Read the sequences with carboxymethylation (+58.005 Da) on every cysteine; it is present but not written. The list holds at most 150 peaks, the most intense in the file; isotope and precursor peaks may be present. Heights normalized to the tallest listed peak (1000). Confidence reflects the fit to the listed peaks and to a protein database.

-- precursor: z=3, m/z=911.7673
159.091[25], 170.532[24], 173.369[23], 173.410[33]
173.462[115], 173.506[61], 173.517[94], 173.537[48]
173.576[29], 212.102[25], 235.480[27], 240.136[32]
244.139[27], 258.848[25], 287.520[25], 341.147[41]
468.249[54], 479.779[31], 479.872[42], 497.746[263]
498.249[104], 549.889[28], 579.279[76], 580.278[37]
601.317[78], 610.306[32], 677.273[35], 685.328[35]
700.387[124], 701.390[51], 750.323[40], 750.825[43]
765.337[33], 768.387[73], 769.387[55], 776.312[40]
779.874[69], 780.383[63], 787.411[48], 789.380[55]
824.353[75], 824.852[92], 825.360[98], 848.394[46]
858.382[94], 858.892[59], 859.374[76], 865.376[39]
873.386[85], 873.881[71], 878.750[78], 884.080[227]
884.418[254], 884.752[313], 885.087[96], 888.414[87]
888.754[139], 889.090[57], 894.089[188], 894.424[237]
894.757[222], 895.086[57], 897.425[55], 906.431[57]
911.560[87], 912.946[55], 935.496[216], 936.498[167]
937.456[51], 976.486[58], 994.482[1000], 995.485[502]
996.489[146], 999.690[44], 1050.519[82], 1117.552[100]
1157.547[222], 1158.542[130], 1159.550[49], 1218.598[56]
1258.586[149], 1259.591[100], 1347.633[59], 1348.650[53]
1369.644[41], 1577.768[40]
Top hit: KETEIVSGSWTEQTYPEGTQATYK - highly likely, 90%
Mods: none
Precursor mass error: -0.6 ppm
Intensity explained: 43%
Cleavages seen: 11 of 23
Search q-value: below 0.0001
Measured neutral mass: 2732.280 Da
Labelled peaks: y7 (768.387) | y8 (897.425) | y9 (994.482) | y9^2 (497.746) | y10 (1157.547) | y10^2 (579.279) | y11 (1258.586) | b5 (601.317) | b6 (700.387) | b7 (787.411) | b10 (1117.552) | b11 (1218.598) | b12 (1347.633) | b2-H2O (240.136) | b14-H2O^2 (779.874) | imm W (159.091) | y9^2 isotope (498.249) | b6 isotope (701.390) | y7 isotope (769.387) | y9 isotope (995.485) | y9 2nd isotope (996.489) | y10 isotope (1158.542) | y10 2nd isotope (1159.550) | y11 isotope (1259.591)

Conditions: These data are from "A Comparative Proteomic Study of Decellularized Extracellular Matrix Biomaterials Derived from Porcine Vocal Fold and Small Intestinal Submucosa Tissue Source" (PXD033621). The sample originates from Sus scrofa. Experimental condition: material: vocal fold; treatment: native (not decellularized). Proteins were digested with trypsin. Which instrument? Orbitrap Fusion.